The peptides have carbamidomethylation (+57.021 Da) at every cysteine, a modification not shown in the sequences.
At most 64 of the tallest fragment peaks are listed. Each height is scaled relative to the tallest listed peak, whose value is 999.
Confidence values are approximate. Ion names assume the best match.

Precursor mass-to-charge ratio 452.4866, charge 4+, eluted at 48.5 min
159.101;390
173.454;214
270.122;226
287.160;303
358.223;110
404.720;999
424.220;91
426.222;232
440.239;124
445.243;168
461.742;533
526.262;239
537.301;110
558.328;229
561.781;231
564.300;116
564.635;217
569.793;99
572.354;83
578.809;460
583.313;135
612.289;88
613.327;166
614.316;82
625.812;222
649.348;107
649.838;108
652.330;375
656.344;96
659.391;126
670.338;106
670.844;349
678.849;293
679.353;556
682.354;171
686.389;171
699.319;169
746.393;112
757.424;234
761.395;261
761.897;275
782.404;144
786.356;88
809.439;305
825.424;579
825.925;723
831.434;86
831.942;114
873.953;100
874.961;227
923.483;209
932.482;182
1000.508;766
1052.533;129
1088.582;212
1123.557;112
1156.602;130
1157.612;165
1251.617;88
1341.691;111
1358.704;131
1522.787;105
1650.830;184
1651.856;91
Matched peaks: 440.239 y(3) +HQR, 159.101 z(1) +R, 287.160 z(2) +Q, 424.220 z(3) +H, 537.301 z(4) +L, 652.330 z(5) +D, 404.720 z(6)++ +R, 461.742 z(7)++ +N, 526.262 z(8)++ +E, 561.781 z(9)++ +A, 625.812 z(10)++ +Q, 682.354 z(11)++ +L, 831.434 z(14)++ +VAQ, 445.243 c(4), 558.328 c(5) +L, 686.389 c(6) +Q, 757.424 c(7) +A, 1000.508 c(9) +EN, 1156.602 c(10) +R, 578.809 c(10)++, 761.395 c(13)++ +DLH, 825.424 c(14)++ +Q, 809.439 z(6)+H, 923.483 z(7)+H, 1052.533 z(8)+H, 1123.557 z(9)+H, 1251.617 z(10)+H, 761.897 c(13)++ isotope, 825.925 c(14)++ isotope, 831.942 z(14)++ isotope, 1157.612 c(10) isotope
Putative peptide: EVAQLQAENRDLHQR
Confidence: 99%
Error: +2.2 ppm
Matched intensity: 63%
Bond coverage: 12 of 14
Protein match: Threonine--tRNA ligase 2, cytoplasmic (Tars3, Q8BLY2)
Protein positions: 53-67
Protein's organism: Mus musculus
Observed mass: 1805.917 Da

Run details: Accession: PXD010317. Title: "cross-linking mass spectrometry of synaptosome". Derived from Mus musculus. For digestion, trypsin was used. Fragmentation was carried out by ETD, with LTQ Orbitrap Elite as the instrument.